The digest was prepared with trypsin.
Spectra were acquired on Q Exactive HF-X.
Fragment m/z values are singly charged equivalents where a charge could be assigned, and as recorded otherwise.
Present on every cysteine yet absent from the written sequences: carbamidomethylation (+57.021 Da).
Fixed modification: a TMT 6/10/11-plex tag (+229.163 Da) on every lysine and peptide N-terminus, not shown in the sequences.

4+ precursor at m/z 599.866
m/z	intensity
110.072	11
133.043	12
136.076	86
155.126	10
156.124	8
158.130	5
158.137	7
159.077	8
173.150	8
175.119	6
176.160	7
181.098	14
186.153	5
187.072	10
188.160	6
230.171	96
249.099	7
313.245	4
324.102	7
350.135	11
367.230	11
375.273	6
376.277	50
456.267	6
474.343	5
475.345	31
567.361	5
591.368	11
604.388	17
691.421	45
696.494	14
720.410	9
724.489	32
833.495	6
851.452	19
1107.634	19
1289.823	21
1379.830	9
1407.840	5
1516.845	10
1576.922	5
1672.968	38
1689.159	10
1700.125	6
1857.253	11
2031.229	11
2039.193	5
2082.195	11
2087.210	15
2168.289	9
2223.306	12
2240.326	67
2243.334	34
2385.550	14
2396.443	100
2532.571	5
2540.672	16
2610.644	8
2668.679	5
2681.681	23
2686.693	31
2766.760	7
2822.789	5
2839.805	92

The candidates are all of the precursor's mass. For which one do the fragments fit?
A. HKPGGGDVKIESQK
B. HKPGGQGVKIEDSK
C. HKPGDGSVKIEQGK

A
How many b and y ions does each candidate match? 9 for A, 4 for B and 4 for C.

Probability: 0.99
Fragment assignments: 2396.443 = parent, 230.171 = tag ion, 376.277 = y(1), 1672.968 = y(12), 724.489 = b(2), 1289.823 = y(7), 1107.634 = b(7), 696.494 = a(2), 591.368 = y(3), 367.230 = b(1), 110.072 = Imm-H, 720.410 = y(4), 833.495 = y(5)